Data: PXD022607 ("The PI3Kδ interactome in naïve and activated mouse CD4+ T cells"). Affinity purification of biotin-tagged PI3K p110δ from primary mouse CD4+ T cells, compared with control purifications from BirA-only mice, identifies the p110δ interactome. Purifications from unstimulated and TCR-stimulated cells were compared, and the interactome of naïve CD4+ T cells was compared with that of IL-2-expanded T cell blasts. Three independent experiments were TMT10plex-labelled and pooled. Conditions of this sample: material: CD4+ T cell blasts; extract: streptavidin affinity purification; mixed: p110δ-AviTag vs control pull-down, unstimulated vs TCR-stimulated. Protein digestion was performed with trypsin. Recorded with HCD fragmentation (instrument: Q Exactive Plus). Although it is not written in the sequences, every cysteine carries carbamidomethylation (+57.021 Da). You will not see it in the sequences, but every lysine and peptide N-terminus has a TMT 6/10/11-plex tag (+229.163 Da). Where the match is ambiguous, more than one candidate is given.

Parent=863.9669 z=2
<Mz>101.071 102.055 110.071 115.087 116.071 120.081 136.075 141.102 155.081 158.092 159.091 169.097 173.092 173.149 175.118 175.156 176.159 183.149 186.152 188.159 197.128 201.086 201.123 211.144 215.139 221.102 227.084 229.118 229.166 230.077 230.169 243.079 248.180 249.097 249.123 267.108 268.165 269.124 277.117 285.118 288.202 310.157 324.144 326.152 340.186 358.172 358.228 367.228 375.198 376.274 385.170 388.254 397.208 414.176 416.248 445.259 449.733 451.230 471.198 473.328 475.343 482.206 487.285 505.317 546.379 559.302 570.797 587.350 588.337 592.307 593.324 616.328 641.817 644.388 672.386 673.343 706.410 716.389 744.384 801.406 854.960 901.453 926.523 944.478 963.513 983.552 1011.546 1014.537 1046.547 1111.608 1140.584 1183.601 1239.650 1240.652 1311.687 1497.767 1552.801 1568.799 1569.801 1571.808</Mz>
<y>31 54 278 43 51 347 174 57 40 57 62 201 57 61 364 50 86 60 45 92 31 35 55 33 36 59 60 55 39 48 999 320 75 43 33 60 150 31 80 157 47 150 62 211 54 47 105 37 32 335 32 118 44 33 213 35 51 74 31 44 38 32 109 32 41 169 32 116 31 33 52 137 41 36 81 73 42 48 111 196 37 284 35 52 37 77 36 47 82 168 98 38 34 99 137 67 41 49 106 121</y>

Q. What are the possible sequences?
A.
- WAEGAGPLEVLAER | near certain

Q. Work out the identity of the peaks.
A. tag ion (230.169) | y1 (175.118) | b1 (416.248) | b6 (801.406) | y11 (1111.608) | internal-GPL (268.165) | b3 (616.328) | y13 (1311.687) | a1 (388.254) | y5 (587.350) | b5 (744.384) | b2 (487.285) | y12 (1240.652) | b9 (1140.584) | y9 (983.552) | b4 (673.343) | imm. W (159.091) | y1-NH3 (158.092) | internal-PLE (340.186) | imm. E (102.055) | y6 (716.389) | y3-NH3 (358.172) | internal-GPLE (397.208) | b13 (1552.801) | prec-H2O²⁺ (854.960) | b8 (1011.546) | y8 (926.523) | b10 (1239.650) | y3 (375.198) | a3 (588.337)